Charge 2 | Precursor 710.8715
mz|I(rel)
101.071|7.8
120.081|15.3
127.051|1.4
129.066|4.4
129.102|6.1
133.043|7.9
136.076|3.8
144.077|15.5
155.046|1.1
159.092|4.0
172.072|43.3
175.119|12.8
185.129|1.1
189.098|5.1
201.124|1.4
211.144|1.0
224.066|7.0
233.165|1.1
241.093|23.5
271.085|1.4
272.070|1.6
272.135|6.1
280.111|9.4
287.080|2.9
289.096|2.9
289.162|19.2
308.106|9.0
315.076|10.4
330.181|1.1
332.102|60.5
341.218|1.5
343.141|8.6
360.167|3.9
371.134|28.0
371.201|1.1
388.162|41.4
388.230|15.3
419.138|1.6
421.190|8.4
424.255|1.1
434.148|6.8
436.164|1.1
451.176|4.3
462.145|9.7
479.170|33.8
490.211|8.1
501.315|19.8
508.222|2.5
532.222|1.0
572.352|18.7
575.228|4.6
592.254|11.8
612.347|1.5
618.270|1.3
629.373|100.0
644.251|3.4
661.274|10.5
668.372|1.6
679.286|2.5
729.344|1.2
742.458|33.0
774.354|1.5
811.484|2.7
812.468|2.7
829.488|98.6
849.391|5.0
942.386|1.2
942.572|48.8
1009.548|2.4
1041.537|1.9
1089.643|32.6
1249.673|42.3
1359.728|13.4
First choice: (carb)-QC(cam)FLSLGALVNR
Est. probability: 90%
PTMs: carbamylation on the N-terminus and carbamidomethylation on C2; Molecular formula: C61H101N19O18S; Theoretical neutral mass: 1419.7293 Da; Precursor mass error: -0.6 ppm; Explained intensity: 79%; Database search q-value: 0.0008
What each peak is: 101.07 imm. Q; 120.08 imm. F; 129.07 int(GA); 133.04 imm. C(cam); 144.08 a1; 172.07 b1; 175.12 y1; 185.13 int(AL); 201.12 int(LS); 272.14 y2-NH3; 280.11 int(C(cam)F-CO); 289.16 y2; 308.11 int(C(cam)F); 315.08 b2-NH3; 332.10 b2; 341.22 int(GALV); 371.20 y3-NH3; 388.23 y3; 421.19 int(C(cam)FL); 451.18 a3; 462.15 b3-NH3; 479.17 b3; 501.32 y4; 508.22 int(C(cam)FLS); 572.35 y5; 575.23 b4-NH3; 592.25 b4; 612.35 y6-NH3; 629.37 y6; 661.27 b5-H2O; 679.29 b5; 742.46 y7; 774.35 b6-H2O; 811.48 y8-H2O; 812.47 y8-NH3; 829.49 y8; 849.39 b7; 942.57 y9; 1089.64 y10; 1249.67 y11

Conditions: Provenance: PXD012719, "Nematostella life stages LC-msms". The specimen is from Nematostella vectensis. Protease for the digest: trypsin. Acquisition instrument: Q Exactive. Multiply charged fragments may be listed at their singly charged m/z, since the data were charge-deconvoluted.